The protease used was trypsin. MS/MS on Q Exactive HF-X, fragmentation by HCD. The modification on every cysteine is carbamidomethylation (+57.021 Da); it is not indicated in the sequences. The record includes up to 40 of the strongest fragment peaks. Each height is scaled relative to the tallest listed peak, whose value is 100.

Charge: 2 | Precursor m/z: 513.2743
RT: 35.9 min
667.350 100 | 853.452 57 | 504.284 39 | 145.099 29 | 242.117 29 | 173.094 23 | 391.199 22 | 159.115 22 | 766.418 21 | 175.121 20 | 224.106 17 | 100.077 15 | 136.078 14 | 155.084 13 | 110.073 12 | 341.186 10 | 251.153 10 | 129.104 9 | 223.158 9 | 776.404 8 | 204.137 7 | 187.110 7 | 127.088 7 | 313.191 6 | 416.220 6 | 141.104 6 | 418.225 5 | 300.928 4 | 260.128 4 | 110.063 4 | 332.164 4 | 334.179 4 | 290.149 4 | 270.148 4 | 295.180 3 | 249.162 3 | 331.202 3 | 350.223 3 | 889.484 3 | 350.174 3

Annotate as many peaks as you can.
immonium Y (136.078), a(2) (145.099), b(2)-H2O (155.084), int. SV-CO (159.115), b(2) (173.094), y(1) (175.121), int. SV (187.110), b(3)-H2O (242.117), b(3) (260.128), y(2) (290.149), int. SVY-H2O (332.164), y(5)++ (334.179), b(4)-H2O (341.186), int. SVY (350.174), y(3) (391.199), y(7)-H2O++ (418.225), y(4) (504.284), y(5) (667.350), y(6) (766.418), y(7) (853.452)

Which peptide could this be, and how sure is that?
  ATSVYLTDR - 0.99

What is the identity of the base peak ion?
m/z 667.350: y(5), the last 5 residues (YLTDR), charge 1+.

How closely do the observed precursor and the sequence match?
A theoretical m/z of 513.2667 puts the error at +14.7 ppm.

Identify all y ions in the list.
y1, y2, y3, y4, y5, y6 and y7.